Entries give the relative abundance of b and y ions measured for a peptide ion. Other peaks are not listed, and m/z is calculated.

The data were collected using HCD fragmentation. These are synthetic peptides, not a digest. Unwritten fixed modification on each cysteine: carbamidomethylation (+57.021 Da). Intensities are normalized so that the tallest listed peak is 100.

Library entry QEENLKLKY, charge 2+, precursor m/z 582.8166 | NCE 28
pic 182.081 / 100 [y1]
pic 258.108 / 29 [b2]
pic 310.176 / 76 [y2]
pic 387.151 / 12 [b3]
pic 389.745 / 8 [y6^2]
pic 423.260 / 29 [y3]
pic 454.266 / 11 [y7^2]
pic 492.280 / 27 [b8^2]
pic 551.355 / 35 [y4]
pic 614.278 / 10 [b5]
pic 664.439 / 15 [y5]
pic 778.482 / 27 [y6]
pic 855.457 / 26 [b7]
pic 907.525 / 54 [y7]
pic 1036.567 / 15 [y8]

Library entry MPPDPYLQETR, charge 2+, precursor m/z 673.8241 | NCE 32
pic 175.119 / 2 [y1]
pic 229.101 / 12 [b2]
pic 276.167 / 9 [y2]
pic 326.153 / 4 [b3]
pic 405.209 / 2 [y3]
pic 441.180 / 5 [b4]
pic 453.738 / 12 [y7^2]
pic 511.251 / 1 [y8^2]
pic 533.268 / 4 [y4]
pic 559.777 / 10 [y9^2]
pic 608.304 / 100 [y10^2]
pic 646.352 / 4 [y5]
pic 809.415 / 3 [y6]
pic 906.468 / 73 [y7]
pic 1021.495 / 8 [y8]
pic 1118.548 / 62 [y9]
pic 1215.600 / 6 [y10]

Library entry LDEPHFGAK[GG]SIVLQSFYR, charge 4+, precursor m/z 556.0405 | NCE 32
pic 175.119 / 13 [y1]
pic 229.118 / 28 [b2]
pic 243.129 / 2 [y3^2]
pic 296.640 / 1 [b5^2]
pic 338.182 / 13 [y2]
pic 350.674 / 2 [y5^2]
pic 358.161 / 7 [b3]
pic 407.216 / 3 [y6^2]
pic 456.751 / 1 [y7^2]
pic 470.245 / 2 [b12^3]
pic 485.251 / 19 [y3]
pic 513.293 / 1 [y8^2]
pic 572.283 / 100 [y4]
pic 592.273 / 6 [b5]
pic 598.788 / 9 [b10^2]
pic 655.330 / 7 [b11^2]
pic 677.878 / 2 [y10^2]
pic 700.341 / 93 [y5]
pic 703.357 / 3 [y17^3]
pic 704.865 / 5 [b12^2]
pic 713.396 / 2 [y11^2]
pic 739.341 / 4 [b6]
pic 813.425 / 79 [y6]
pic 815.441 / 7 [y13^2]
pic 867.400 / 4 [b8]
pic 883.970 / 2 [y14^2]
pic 912.494 / 42 [y7]
pic 932.497 / 3 [y15^2]
pic 1025.578 / 6 [y8]
pic 1109.537 / 3 [b9]
pic 1112.610 / 8 [y9]
pic 1196.569 / 5 [b10]

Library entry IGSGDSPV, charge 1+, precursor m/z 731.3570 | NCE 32
pic 171.113 / 4 [b2]
pic 215.139 / 100 [y2]
pic 258.145 / 6 [b3]
pic 302.171 / 28 [y3]
pic 430.193 / 12 [b5]
pic 517.225 / 20 [b6]
pic 561.251 / 5 [y6]
pic 614.278 / 4 [b7]
pic 618.273 / 5 [y7]

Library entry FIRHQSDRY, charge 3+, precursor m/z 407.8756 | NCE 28
pic 277.664 / 18 [b4^2]
pic 334.654 / 7 [y5^2]
pic 338.182 / 11 [y2]
pic 341.693 / 9 [b5^2]
pic 417.261 / 12 [b3]
pic 453.209 / 10 [y3]
pic 481.234 / 89 [y7^2]
pic 537.776 / 100 [y8^2]
pic 540.241 / 30 [y4]
pic 554.320 / 30 [b4]
pic 668.300 / 20 [y5]

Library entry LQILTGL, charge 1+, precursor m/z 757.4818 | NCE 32
pic 189.123 / 3 [y2]
pic 242.150 / 100 [b2]
pic 290.171 / 9 [y3]
pic 355.234 / 57 [b3]
pic 403.255 / 4 [y4]
pic 468.318 / 5 [b4]
pic 516.339 / 4 [y5]
pic 569.366 / 3 [b5]

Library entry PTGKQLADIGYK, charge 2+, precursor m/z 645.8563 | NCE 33
pic 147.113 / 48 [y1]
pic 199.108 / 33 [b2]
pic 256.129 / 11 [b3]
pic 310.176 / 35 [y2]
pic 313.187 / 2 [b6^2]
pic 367.198 / 61 [y3]
pic 384.224 / 27 [b4]
pic 406.219 / 6 [b8^2]
pic 462.761 / 1 [b9^2]
pic 480.282 / 100 [y4]
pic 491.272 / 3 [b10^2]
pic 512.283 / 17 [b5]
pic 518.295 / 12 [y9^2]
pic 546.806 / 24 [y10^2]
pic 572.803 / 1 [b11^2]
pic 595.309 / 21 [y5]
pic 597.330 / 48 [y11^2]
pic 625.367 / 13 [b6]
pic 666.346 / 37 [y6]
pic 696.404 / 8 [b7]
pic 779.430 / 45 [y7]
pic 811.431 / 25 [b8]
pic 907.488 / 39 [y8]
pic 924.515 / 6 [b9]
pic 981.536 / 9 [b10]
pic 1035.583 / 7 [y9]
pic 1092.605 / 30 [y10]
pic 1144.600 / 5 [b11]
pic 1193.652 / 19 [y11]

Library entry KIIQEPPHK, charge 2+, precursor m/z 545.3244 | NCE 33
pic 147.113 / 18 [y1]
pic 242.186 / 14 [b2]
pic 478.277 / 87 [y4]
pic 481.277 / 19 [y8^2]
pic 607.320 / 20 [y5]
pic 612.372 / 18 [b5]
pic 735.378 / 13 [y6]
pic 848.462 / 100 [y7]
pic 961.547 / 30 [y8]

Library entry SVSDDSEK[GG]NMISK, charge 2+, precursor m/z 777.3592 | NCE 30
pic 147.113 / 36 [y1]
pic 187.108 / 86 [b2]
pic 234.145 / 100 [y2]
pic 274.140 / 15 [b3]
pic 347.229 / 25 [y3]
pic 478.269 / 18 [y4]
pic 525.766 / 17 [y8^2]
pic 592.312 / 40 [y5]
pic 684.309 / 85 [y11^2]
pic 834.450 / 45 [y6]
pic 962.406 / 16 [b8]
pic 963.493 / 30 [y7]
pic 1050.525 / 49 [y8]
pic 1165.552 / 31 [y9]
pic 1280.579 / 21 [y10]
pic 1367.611 / 69 [y11]

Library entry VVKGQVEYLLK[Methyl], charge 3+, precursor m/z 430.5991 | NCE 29
pic 161.128 / 29 [y1]
pic 199.144 / 10 [b2]
pic 274.213 / 51 [y2]
pic 275.684 / 7 [y4^2]
pic 306.197 / 2 [b6^2]
pic 387.297 / 36 [y3]
pic 512.319 / 41 [b5]
pic 546.327 / 94 [y9^2]
pic 550.360 / 100 [y4]
pic 595.861 / 56 [y10^2]
pic 611.388 / 20 [b6]
pic 679.403 / 63 [y5]
pic 740.430 / 7 [b7]
pic 778.471 / 17 [y6]
pic 903.493 / 3 [b8]
pic 906.529 / 6 [y7]
pic 963.551 / 73 [y8]